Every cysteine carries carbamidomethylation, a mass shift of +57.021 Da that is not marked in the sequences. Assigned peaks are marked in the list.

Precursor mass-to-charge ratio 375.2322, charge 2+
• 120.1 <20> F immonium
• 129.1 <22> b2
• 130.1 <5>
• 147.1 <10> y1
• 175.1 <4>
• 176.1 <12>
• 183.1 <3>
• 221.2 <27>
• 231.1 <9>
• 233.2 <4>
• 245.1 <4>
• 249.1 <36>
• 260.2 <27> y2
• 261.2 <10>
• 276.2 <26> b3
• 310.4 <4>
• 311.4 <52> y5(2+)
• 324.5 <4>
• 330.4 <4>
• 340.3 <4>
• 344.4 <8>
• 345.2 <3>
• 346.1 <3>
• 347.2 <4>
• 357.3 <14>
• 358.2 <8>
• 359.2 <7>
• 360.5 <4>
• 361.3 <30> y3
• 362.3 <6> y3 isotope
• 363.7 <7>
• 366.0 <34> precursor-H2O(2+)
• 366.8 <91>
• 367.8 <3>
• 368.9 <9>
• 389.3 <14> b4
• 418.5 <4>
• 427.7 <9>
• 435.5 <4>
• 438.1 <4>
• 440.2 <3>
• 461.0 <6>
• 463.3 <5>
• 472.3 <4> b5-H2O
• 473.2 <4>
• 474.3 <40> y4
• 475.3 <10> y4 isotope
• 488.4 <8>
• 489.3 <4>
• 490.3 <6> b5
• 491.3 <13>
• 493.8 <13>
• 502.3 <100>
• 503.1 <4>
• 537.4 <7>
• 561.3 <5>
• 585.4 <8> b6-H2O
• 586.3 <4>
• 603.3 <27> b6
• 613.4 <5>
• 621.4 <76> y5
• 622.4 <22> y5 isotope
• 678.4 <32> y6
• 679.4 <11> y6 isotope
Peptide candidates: {"AGFLTLK": "almost certain"}
Mods: none | Theoretical neutral mass: 748.4483 Da | Precursor mass error: +2.0 ppm | Explained intensity: 49% | Cleavages seen: 6 of 6 | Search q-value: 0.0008 | Precursor neutral mass: 748.450 Da

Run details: The sample analysed here came from Magallana gigas. Sample details: material: gill mitochondria; extract: phosphoprotein-enriched mitochondrial proteins. Peptides were generated by digestion with trypsin. MS2 resolution: low (0.5 m/z tolerance).